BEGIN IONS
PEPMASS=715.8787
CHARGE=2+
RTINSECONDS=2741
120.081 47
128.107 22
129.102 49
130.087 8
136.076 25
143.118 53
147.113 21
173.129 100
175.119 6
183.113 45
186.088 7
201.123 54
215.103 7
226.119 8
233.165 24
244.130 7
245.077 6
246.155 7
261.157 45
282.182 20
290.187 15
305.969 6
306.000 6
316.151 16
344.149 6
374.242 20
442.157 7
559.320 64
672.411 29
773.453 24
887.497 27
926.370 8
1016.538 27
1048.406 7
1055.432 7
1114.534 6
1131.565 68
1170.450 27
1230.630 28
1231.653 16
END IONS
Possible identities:
#1 VTVDENTIGQINK (prob. 99%)
PTMs: none; Formula: C60H103N17O23; Error: +1.1 ppm; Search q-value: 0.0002; Precursor neutral mass: 1429.743 Da
Matched peaks:
- 173.129: a2
- 1131.565: y10
- 559.320: y5
- 201.123: b2
- 129.102: y1-H2O
- 261.157: y2
- 183.113: b2-H2O
- 672.411: y6
- 1230.630: y11
- 887.497: y8
- 1016.538: y9
- 773.453: y7
- 147.113: y1
- 374.242: y3
- 282.182: b3-H2O
- 316.151: int(TVD)
- 130.087: y1-NH3
- 244.130: y2-NH3
- 186.088: int(GQ)
- 215.103: int(VD)
- 1114.534: y10-NH3
- 245.077: int(DE)
- 344.149: int(VDE)

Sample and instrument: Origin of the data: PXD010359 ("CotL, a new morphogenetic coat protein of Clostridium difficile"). The sample was obtained from Clostridioides difficile 630. Sample details: strain: 630; material: spores; extract: total spore proteins, urea 8 M. enzyme=trypsin. Recorded with HCD fragmentation (instrument: Q Exactive HF).